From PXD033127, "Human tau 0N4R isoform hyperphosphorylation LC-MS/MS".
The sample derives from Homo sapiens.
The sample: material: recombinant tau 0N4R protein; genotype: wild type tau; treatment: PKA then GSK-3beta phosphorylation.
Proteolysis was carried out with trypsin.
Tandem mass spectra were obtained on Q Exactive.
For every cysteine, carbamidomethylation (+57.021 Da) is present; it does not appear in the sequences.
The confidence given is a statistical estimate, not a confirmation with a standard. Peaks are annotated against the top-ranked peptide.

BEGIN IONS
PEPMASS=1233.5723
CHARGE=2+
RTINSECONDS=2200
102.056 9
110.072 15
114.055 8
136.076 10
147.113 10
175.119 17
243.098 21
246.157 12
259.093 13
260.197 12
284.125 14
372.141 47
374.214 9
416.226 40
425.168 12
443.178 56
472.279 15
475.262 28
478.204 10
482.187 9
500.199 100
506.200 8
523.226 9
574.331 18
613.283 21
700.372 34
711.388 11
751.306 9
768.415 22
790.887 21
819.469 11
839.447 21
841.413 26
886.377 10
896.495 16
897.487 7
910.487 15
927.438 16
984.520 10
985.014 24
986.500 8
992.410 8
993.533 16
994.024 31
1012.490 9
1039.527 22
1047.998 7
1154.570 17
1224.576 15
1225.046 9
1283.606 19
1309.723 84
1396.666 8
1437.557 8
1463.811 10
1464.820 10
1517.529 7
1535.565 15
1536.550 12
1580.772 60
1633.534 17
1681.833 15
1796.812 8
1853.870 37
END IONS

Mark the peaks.
ion	m/z
y1	175.119
y2	246.157
y3	374.214
y4	475.262
y5	574.331
y6	711.388
y7	768.415
y8	839.447
y9	910.487
y10	1039.527
y11	1154.570
y12	1283.606
y13	1396.666
y15	1580.772
y15++	790.887
y16	1681.833
y16++	841.413
y18	1853.870
y18++	927.438
y20++	1012.490
y21++	1047.998
b1	114.055
b2	243.098
b3	372.141
b4	443.178
b5	500.199
b6	613.283
b9	886.377
b4-H2O	425.168
b5-H2O	482.187
p-H2O++	1224.576
p-NH3++	1225.046
internal EE	259.093
Imm-E	102.056
Imm-H	110.072

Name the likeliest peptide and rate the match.
(+42.01)-AEEAGIGDTPSLEDEAAGHVTQAR (confidence 0.90)

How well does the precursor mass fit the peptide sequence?
m/z calculated: 1233.5726. Resulting error: -0.2 ppm.